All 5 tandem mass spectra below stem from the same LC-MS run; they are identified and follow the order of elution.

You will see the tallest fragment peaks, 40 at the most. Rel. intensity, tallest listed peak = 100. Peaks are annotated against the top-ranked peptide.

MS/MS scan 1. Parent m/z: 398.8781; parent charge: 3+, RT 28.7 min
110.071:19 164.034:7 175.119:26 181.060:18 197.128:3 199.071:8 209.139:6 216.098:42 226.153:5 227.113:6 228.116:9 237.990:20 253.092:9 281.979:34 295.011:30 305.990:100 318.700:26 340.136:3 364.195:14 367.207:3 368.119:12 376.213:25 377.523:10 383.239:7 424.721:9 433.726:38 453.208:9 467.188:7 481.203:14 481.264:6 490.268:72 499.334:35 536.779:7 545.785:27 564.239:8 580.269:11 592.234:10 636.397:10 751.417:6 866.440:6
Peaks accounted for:
* 175.12 = y1 +R
* 499.33 = y4 +VPK
* 636.40 = y5 +H
* 318.70 = y5²⁺
* 751.42 = y6 +D
* 376.21 = y6²⁺
* 866.44 = y7 +D
* 433.73 = y7²⁺
* 490.27 = y8²⁺ +I
* 216.10 = b2 +SQ
* 383.24 = y3-NH3
* 367.21 = y6-H2O²⁺
* 424.72 = y7-H2O²⁺
* 481.26 = y8-H2O²⁺
* 545.79 = y9-NH3²⁺
* 199.07 = b2-NH3
* 340.14 = b6-NH3²⁺
* 197.13 = internal VP
* 226.15 = internal PK
* 253.09 = internal DH
* 368.12 = internal DDH
* 467.19 = internal DDHV
* 481.20 = internal IDDH
* 110.07 = imm H
ID: SQIDDHVPKR, firm

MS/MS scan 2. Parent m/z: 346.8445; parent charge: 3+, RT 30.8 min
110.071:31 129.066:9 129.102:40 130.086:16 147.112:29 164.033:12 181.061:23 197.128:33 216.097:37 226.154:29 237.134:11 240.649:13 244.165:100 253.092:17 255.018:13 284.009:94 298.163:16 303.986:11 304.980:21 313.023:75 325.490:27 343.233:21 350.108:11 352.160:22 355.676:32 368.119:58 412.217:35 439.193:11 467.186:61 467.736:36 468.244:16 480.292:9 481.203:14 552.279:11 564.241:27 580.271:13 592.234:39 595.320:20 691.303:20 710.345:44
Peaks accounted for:
* 147.11 = y1 +K
* 244.17 = y2 +P
* 343.23 = y3 +V
* 480.29 = y4 +H
* 240.65 = y4²⁺
* 595.32 = y5 +D
* 298.16 = y5²⁺
* 710.35 = y6 +D
* 355.68 = y6²⁺
* 412.22 = y7²⁺ +I
* 216.10 = b2 +SQ
* 129.10 = y1-H2O
* 130.09 = y1-NH3
* 226.15 = y2-H2O
* 467.74 = y8-NH3²⁺
* 352.16 = internal DHV
* 368.12 = internal DDH
* 467.19 = internal DDHV
* 481.20 = internal IDDH
* 110.07 = imm H
ID: SQIDDHVPK, firm

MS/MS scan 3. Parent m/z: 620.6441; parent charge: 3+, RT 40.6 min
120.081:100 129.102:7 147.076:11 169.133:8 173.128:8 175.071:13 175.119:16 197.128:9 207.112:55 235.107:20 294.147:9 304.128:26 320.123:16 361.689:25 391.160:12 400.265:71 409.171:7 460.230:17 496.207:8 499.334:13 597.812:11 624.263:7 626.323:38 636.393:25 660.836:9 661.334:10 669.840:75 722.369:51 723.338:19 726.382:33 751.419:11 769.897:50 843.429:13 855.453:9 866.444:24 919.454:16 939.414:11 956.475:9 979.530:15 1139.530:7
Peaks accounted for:
* 175.12 = y1 +R
* 400.27 = y3 +PK
* 499.33 = y4 +V
* 636.39 = y5 +H
* 751.42 = y6 +D
* 866.44 = y7 +D
* 979.53 = y8 +I
* 597.81 = y10²⁺ +SQ
* 626.32 = y11²⁺ +G
* 669.84 = y12²⁺ +S
* 726.38 = y13²⁺ +L
* 769.90 = y14²⁺ +S
* 843.43 = y15²⁺ +F
* 175.07 = b2 +SS
* 409.17 = b4 +FS
* 660.84 = y12-H2O²⁺
* 304.13 = b3-H2O
* 391.16 = b4-H2O
* 147.08 = a2
* 294.15 = a3
* 169.13 = internal VP-CO
* 197.13 = internal VP
* 207.11 = internal SF-CO
* 235.11 = internal SF
* 120.08 = imm F
* 661.33 = y12-H2O²⁺ M+1
ID: SSFSLSGSQIDDHVPKR, firm

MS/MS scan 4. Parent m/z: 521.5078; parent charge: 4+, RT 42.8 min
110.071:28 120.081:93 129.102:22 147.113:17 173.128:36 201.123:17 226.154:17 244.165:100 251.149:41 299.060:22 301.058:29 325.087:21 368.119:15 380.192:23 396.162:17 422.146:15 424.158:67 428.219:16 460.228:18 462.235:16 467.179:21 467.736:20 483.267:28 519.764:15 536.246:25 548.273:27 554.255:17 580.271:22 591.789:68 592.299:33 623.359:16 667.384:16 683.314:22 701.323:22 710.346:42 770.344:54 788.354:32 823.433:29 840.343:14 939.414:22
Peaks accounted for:
* 147.11 = y1 +K
* 244.17 = y2 +P
* 710.35 = y6
* 823.43 = y7 +I
* 519.76 = y9²⁺ +SQ
* 548.27 = y10²⁺ +G
* 591.79 = y11²⁺ +S
* 251.15 = b2 +LH
* 380.19 = b3 +E
* 554.26 = b5 +SS
* 701.32 = b6 +F
* 788.35 = b7 +S
* 129.10 = y1-H2O
* 226.15 = y2-H2O
* 467.74 = y8-NH3²⁺
* 536.25 = b5-H2O
* 683.31 = b6-H2O
* 770.34 = b7-H2O
* 173.13 = internal SL-CO
* 201.12 = internal SL
* 368.12 = internal DDH
* 110.07 = imm H
* 120.08 = imm F
ID: LHESSFSLSGSQIDDHVPK, firm

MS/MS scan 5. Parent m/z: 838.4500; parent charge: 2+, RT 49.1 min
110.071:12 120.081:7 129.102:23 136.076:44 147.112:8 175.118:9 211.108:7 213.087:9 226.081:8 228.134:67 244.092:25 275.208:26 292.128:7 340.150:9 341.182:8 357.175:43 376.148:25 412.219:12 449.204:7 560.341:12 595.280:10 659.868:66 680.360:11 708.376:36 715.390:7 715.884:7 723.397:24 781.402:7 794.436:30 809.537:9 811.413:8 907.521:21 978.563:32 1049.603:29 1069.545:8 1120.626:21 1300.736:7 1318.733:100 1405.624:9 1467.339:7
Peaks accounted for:
* 147.11 = y1 +K
* 275.21 = y2 +K
* 560.34 = y5 +GLD
* 723.40 = y6 +Y
* 794.44 = y7 +A
* 907.52 = y8 +I
* 978.56 = y9 +A
* 1049.60 = y10 +A
* 1120.63 = y11 +A
* 1318.73 = y13 +PT
* 659.87 = y13²⁺
* 781.40 = y15²⁺ +NE
* 228.13 = b2 +IN
* 357.18 = b3 +E
* 129.10 = y1-H2O
* 1300.74 = y13-H2O
* 715.39 = y14-H2O²⁺
* 715.88 = y14-NH3²⁺
* 211.11 = b2-NH3
* 340.15 = b3-NH3
* 226.08 = internal NE-H2O
* 244.09 = internal NE
* 292.13 = internal AYG
* 341.18 = internal PTAA
* 412.22 = internal PTAAA
* 449.20 = internal YGLD
* 136.08 = imm Y
ID: INEPTAAAIAYGLDKK selected as M+1, good

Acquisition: Organism(s): Homo sapiens. The method of fragmentation was HCD.